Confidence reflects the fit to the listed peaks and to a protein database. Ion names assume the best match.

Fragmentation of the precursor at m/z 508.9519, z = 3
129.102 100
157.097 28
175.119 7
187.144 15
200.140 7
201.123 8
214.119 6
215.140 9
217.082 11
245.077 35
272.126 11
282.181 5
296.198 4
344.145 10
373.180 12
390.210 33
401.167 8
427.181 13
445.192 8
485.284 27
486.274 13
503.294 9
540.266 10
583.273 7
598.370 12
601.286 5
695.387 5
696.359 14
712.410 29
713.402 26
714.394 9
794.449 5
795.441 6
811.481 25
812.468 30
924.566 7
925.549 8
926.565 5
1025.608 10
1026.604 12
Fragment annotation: no ion series assigned
First choice: not identified
Measured neutral mass: 1523.834 Da

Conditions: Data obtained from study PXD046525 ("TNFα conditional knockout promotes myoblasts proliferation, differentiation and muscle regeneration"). The specimen is from Mus musculus. Digestion protease: trypsin. Fragment spectra were generated by HCD and measured on Orbitrap Exploris 480.